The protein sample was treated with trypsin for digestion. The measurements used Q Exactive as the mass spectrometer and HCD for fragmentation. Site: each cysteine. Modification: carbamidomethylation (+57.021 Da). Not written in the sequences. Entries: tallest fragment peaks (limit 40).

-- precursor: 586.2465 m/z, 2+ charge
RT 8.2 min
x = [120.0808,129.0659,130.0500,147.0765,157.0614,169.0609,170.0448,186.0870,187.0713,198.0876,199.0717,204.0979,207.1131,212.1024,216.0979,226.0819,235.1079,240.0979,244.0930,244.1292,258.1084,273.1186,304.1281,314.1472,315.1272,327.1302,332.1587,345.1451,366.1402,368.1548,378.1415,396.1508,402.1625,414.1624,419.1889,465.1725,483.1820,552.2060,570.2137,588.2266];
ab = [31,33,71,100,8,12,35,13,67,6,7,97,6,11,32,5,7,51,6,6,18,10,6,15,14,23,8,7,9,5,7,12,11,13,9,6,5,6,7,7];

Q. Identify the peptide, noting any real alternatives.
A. EQSSSSFSQGQ (confidence 99%)

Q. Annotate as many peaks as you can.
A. 147.0765: y1 | 204.0979: y2 | 130.0500: y1-NH3 | 187.0713: y2-NH3 | 240.0979: b2-H2O | 129.0659: y1-H2O | 216.0979: internal-QS | 120.0808: immonium F | 327.1302: b3-H2O | 258.1084: b2 | 314.1472: y3-H2O | 315.1272: y3-NH3 | 414.1624: b4-H2O | 186.0870: y2-H2O | 402.1625: y4-NH3 | 273.1186: internal-SQG | 419.1889: y4 | 332.1587: y3 | 235.1079: internal-SF | 588.2266: b6-H2O | 198.0876: internal-QS-H2O | 207.1131: internal-SF-CO